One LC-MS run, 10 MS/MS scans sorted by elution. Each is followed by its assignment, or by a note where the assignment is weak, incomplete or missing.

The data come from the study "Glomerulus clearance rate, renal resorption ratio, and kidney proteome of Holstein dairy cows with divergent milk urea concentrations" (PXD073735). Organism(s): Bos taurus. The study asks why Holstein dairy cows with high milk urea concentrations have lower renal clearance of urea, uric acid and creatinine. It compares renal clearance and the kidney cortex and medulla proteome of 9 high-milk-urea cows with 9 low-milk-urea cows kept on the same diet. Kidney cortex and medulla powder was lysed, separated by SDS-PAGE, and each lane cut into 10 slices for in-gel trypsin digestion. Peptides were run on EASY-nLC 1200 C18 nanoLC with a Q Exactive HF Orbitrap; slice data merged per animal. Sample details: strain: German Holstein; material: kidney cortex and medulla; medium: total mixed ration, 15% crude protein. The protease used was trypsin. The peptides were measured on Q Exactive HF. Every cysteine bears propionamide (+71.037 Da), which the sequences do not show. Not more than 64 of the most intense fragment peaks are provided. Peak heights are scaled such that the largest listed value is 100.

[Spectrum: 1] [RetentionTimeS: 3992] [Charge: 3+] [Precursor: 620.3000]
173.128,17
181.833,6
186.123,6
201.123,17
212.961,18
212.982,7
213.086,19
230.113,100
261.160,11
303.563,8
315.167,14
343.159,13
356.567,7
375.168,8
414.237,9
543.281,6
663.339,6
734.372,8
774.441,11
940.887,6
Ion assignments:
- y2, 230.113
- y2-NH3, 213.086
- a2, 173.128
- b2, 201.123
- b3, 315.167
- int NVE, 343.159
- b4, 414.237
- int CSL, 375.168
- b5, 543.281
Peptide call: SLNVEPDGTGLTCSLAPN
Estimated confidence: good, 90%

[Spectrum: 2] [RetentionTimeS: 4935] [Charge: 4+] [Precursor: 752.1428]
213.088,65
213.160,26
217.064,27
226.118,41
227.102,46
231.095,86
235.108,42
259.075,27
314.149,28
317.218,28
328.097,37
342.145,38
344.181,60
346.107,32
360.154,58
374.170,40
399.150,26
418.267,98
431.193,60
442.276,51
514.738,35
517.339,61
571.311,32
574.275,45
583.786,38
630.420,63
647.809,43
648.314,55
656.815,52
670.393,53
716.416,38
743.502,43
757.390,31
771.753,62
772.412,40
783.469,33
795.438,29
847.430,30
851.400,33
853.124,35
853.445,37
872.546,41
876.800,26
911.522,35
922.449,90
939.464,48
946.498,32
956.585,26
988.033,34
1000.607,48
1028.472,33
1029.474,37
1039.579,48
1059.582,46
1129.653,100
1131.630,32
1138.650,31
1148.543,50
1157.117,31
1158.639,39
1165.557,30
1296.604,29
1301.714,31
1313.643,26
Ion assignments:
- b2, 231.095
- b2-H2O, 213.088
- y20+++, 771.753
- b4-H2O, 431.193
- b3-H2O, 360.154
- y6, 670.393
- y4, 442.276
- y9, 1039.579
- y8, 911.522
- y17++, 988.033
- y7, 783.469
- y5, 571.311
- y20++, 1157.117
- y10, 1138.650
- y11, 1301.714
- y21+++, 795.438
Peptide call: ETFAATAPQLHSNVVHYVQQIVEPLGR picked at isotope +1
Estimated confidence: fair, 70%
Other candidates: ETFAATAPQ(+0.98)LHSNVVHYVQQIVEPLGR (speculative, 10%); ETFAATAPQLHSN(+0.98)VVHYVQQIVEPLGR (speculative, 5%)

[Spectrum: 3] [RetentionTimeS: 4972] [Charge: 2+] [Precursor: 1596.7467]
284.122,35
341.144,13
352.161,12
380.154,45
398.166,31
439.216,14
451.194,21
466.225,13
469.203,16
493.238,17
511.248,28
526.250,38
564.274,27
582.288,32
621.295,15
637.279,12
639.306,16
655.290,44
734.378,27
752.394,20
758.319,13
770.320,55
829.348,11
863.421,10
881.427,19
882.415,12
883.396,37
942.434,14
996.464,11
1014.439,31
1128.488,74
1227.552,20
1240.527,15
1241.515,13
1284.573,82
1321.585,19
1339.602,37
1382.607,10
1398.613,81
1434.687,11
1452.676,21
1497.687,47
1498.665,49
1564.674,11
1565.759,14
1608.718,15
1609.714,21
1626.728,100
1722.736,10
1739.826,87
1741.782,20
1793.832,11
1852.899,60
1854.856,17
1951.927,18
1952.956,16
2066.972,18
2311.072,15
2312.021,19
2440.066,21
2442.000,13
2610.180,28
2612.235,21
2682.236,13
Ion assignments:
- y14, 1626.728
- y15, 1739.826
- y11, 1284.573
- y12, 1398.613
- y9, 1128.488
- y16, 1852.899
- y6, 770.320
- y13, 1497.687
- b5-H2O, 380.154
- y5, 655.290
- y4, 526.250
- b14, 1339.602
- y7, 883.396
- int PAD, 284.122
- b7, 582.288
- b5, 398.166
- y8, 1014.439
- y23, 2610.180
- b6, 511.248
- b9-H2O, 734.378
- b7-H2O, 564.274
- y21, 2440.066
- b15, 1452.676
- y14-NH3, 1609.714
- b9, 752.394
- y10, 1227.552
- b10, 881.427
- b14-H2O, 1321.585
- y18, 2066.972
- b6-H2O, 493.238
- b8, 639.306
- y20, 2311.072
- b13, 1240.527
- y14-H2O, 1608.718
- b8-H2O, 621.295
- b16, 1565.759
- y3, 439.216
- int GPAD, 341.144
- y5-H2O, 637.279
- b15-H2O, 1434.687
- b11, 996.464
- b10-H2O, 863.421
Peptide call: GGPADLAGLEDEDVIIEVNGVNMLDESYEK picked at isotope +1
Estimated confidence: firm, 99%

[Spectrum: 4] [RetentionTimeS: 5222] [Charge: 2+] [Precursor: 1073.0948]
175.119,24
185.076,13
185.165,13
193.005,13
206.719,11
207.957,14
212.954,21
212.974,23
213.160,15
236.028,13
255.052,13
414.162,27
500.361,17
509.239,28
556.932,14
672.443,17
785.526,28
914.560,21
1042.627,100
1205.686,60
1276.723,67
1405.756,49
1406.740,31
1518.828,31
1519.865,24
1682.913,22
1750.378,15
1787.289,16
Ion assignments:
- y10, 1042.627
- y12, 1276.723
- y11, 1205.686
- y13, 1405.756
- y14, 1518.828
- y7, 785.526
- y1, 175.119
- y8, 914.560
- y4, 500.361
- y6, 672.443
- b2, 213.160
- a2, 185.165
Peptide call: LVSYYLEAYGAELTALVLR picked at isotope +1
Estimated confidence: good, 90%

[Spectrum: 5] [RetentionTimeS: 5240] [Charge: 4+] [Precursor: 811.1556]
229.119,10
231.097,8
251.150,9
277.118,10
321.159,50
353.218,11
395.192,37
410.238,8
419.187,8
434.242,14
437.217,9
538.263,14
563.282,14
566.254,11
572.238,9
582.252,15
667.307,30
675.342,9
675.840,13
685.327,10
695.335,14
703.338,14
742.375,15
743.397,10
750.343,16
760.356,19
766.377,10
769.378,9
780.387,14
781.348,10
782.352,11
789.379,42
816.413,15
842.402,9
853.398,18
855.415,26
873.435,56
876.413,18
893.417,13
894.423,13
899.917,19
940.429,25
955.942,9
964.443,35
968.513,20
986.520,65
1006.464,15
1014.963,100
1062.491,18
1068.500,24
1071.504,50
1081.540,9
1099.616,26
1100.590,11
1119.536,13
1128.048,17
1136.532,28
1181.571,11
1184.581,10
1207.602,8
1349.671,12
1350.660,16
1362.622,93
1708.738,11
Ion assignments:
- y17++, 1014.963
- y11, 1362.622
- b9, 986.520
- b8, 873.435
- y2, 321.159
- y18++, 1071.504
- y6, 789.379
- y6++, 395.192
- y16++, 964.443
- y9, 1136.532
- b9-H2O, 968.513
- y15++, 899.917
- y18-H2O++, 1062.491
- y7, 876.413
- y19++, 1128.048
- y12++, 750.343
- y3, 434.242
- y13+++, 538.263
- y4, 563.282
- y19-NH3++, 1119.536
- b4-H2O, 353.218
- y20++, 1184.581
- y14++, 842.402
- int DALH, 437.217
- int LH, 251.150
- int TE, 231.097
Peptide call: LGISLEEMLLITEDALHPEPYSPEEICK picked at isotope +1
Estimated confidence: firm, 99%

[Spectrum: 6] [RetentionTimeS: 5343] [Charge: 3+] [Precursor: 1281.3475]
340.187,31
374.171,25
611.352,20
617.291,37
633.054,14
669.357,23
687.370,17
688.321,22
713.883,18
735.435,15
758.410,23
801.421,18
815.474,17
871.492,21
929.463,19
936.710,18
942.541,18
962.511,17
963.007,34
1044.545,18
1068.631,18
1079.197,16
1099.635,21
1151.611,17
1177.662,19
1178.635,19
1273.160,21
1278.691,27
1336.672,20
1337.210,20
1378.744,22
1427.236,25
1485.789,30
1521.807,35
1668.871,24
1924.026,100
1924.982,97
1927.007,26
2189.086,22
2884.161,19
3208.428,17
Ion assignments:
- y18, 1924.026
- y14, 1521.807
- y18++ M+1, 963.007
- int PEL, 340.187
- y11, 1278.691
- y27-NH3++, 1427.236
- b3, 374.171
- y15, 1668.871
- b6-H2O, 669.357
- b7, 758.410
- b8, 871.492
- y10, 1177.662
- y6, 815.474
- y18++, 962.511
- b6, 687.370
Peptide call: FPELSLALVQAGAEILTYPSAFGSVTGPAHWEVLLR picked at isotope +2
Estimated confidence: fair, 70%
Other candidates: FPELSLALVQ(+0.98)AGAEILTYPSAFGSVTGPAHWEVLLR picked at isotope +1 (speculative, 15%)
The extra dalton could be deamidation or an isotope peak.

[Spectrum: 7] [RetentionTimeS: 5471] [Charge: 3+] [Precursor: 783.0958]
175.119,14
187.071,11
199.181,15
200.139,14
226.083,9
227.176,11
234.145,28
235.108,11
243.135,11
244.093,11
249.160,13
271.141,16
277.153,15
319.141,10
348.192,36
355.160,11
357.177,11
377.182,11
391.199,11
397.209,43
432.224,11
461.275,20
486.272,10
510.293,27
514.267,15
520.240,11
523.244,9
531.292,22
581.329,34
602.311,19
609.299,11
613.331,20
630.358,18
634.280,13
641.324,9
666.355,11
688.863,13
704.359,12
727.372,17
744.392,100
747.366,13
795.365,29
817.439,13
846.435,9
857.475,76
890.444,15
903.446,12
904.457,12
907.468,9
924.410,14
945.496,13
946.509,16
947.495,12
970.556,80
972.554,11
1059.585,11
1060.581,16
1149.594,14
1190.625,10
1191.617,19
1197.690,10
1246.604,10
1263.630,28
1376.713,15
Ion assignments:
- y8, 970.556
- y7, 857.475
- y3, 397.209
- int LYA, 348.192
- y5, 581.329
- b11, 1263.630
- y2, 234.145
- y4, 510.293
- b5, 531.292
- b6-NH3, 613.331
- int LLYA, 461.275
- b6, 630.358
- b7-NH3, 727.372
- b3, 271.141
- int YL, 277.153
- b5-NH3, 514.267
- int IL-CO, 199.181
- b8-NH3, 890.444
- b12, 1376.713
- b10, 1149.594
- int YL-CO, 249.160
- int LE, 243.135
- int EN, 244.093
- int NYLE, 520.240
- int YA, 235.108
- int VNY, 377.182
- int LEN, 357.177
- int IL, 227.176
- int GNFL, 432.224
- int NYL, 391.199
- b11-NH3, 1246.604
- y10, 1197.690
- int GNF, 319.141
- b8, 907.468
- int EN-H2O, 226.083
Peptide call: VGNFLVNYLENILLYALYSK picked at isotope +1
Estimated confidence: firm, 99%

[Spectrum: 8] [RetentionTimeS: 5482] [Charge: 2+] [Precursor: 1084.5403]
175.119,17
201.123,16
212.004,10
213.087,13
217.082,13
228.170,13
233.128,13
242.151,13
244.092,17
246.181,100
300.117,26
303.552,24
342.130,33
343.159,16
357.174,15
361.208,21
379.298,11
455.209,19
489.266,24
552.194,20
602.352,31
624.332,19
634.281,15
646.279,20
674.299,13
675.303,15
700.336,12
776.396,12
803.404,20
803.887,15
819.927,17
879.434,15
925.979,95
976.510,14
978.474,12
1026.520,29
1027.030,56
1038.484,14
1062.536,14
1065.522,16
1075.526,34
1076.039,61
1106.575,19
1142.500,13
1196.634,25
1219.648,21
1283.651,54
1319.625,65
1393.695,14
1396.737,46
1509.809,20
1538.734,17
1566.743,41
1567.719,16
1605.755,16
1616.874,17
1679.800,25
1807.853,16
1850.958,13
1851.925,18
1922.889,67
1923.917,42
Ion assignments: no assignments
Peptide call: unknown

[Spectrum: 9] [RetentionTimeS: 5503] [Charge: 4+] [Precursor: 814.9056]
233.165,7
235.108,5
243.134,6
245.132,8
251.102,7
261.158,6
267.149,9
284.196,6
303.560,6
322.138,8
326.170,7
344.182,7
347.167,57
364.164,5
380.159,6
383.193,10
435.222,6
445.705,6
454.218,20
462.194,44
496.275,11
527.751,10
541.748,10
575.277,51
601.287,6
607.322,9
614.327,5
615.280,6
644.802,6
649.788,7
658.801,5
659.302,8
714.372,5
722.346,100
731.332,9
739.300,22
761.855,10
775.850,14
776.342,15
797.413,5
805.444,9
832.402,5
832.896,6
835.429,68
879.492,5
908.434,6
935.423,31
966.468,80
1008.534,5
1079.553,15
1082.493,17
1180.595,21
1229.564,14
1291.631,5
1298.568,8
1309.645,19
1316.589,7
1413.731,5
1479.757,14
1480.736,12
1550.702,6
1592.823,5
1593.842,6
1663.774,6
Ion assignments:
- y6, 722.346
- y8, 966.468
- y7, 835.429
- y3, 347.167
- y5, 575.277
- y4, 462.194
- b9, 935.423
- b7, 739.300
- y10, 1180.595
- y11, 1309.645
- b10, 1082.493
- y9, 1079.553
- b14++, 775.850
- b11, 1229.564
- y13, 1479.757
- b10++, 541.748
- b13-H2O++, 731.332
- int SYA, 322.138
- b12++ M+1, 659.302
- int IM, 245.132
- b12-H2O, 1298.568
- b12, 1316.589
- int LF-CO, 233.165
- int LET-H2O, 326.170
- int SY, 251.102
- b12-H2O++, 649.788
- int LET, 344.182
- int LE, 243.134
- b17-H2O++, 908.434
- b14, 1550.702
- int ILG, 284.196
- b15, 1663.774
- int LF, 261.158
- int SYAI, 435.222
- b11++, 615.280
- b12++, 658.801
- int FS, 235.108
- y11-H2O, 1291.631
- y14, 1592.823
Peptide call: GSDVEHNPVFFSYAILGLETIMLFIDGDR picked at isotope +1
Estimated confidence: firm, 99%

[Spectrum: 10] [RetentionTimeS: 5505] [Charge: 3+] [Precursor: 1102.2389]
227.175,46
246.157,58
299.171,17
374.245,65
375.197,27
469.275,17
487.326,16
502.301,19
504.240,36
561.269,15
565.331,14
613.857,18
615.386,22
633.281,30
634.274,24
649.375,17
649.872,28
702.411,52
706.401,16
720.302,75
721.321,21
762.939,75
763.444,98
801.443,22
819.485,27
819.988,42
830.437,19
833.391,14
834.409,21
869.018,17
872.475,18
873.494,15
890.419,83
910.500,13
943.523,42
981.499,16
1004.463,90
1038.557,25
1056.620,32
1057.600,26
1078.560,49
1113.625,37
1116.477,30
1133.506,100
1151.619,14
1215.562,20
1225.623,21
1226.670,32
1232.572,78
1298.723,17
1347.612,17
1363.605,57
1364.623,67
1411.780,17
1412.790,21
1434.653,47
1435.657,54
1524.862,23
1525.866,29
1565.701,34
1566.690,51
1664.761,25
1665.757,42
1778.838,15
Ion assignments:
- y10, 1133.506
- y9, 1004.463
- y8, 890.419
- y11, 1232.572
- b3, 374.245
- y2, 246.157
- y12, 1363.605
- y13 M+1, 1435.657
- y13, 1434.653
- b2, 227.175
- y15 M+1, 1665.757
- b10, 943.523
- b12, 1113.625
- y4, 504.240
- y14, 1565.701
- b11, 1056.620
- y5, 633.281
- y10-NH3, 1116.477
- b16 M+1, 1525.866
- y3, 375.197
- y15, 1664.761
- b16, 1524.862
- b6, 615.386
- b8, 801.443
- b15 M+1, 1412.790
- y11-NH3, 1215.562
- b9, 872.475
- b15, 1411.780
- int IAN, 299.171
- b4, 487.326
- y7, 833.391
Peptide call: ILFLGAGEAALGIANLIVMAMVENGLSEEEAR picked at isotope +3
Estimated confidence: firm, 98%